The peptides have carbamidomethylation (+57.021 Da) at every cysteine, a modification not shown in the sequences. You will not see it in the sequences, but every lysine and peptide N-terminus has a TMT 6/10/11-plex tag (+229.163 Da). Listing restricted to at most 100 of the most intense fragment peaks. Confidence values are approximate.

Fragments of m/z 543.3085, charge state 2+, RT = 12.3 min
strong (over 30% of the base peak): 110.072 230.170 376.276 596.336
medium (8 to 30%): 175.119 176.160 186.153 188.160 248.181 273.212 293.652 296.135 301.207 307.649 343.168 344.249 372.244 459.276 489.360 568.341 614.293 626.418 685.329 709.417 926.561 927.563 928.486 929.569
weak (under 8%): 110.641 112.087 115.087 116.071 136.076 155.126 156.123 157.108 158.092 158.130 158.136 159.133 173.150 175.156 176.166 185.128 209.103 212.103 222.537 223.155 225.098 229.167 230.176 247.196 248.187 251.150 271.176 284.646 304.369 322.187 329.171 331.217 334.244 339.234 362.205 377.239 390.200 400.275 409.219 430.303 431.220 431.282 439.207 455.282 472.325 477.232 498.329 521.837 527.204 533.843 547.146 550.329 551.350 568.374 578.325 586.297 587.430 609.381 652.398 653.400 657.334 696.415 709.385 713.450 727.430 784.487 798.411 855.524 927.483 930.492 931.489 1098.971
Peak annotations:
  175.119 y1 +R
  472.325 y4 +ALI
  609.381 y5 +H
  696.415 y6 +S
  390.200 b1 +C
  477.232 b2 +S
  614.293 b3 +H
  685.329 b4 +A
  343.168 b4++
  798.411 b5 +L
  157.108 y1-H2O
  158.092 y1-NH3
  271.176 y2-NH3
  362.205 a1
  586.297 a3
  657.334 a4
  110.072 Imm-H
  112.087 Imm-R-NH3
  230.170 tag ion
Leading candidate: CSHALIR 0.98
Theoretical neutral mass: 1084.6014 Da
Matched intensity: 29%
Bonds covered: 6 of 6
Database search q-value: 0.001
Protein match: Putative hydrolase DDAH2 (DDAH2, O95865)

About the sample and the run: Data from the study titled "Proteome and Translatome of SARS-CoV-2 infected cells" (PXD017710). Sample: Homo sapiens. Sample conditions: run type: fraction series; material: cells; fraction: 5. The protease here was trypsin. The spectra come from Q Exactive HF, and fragmentation was by HCD.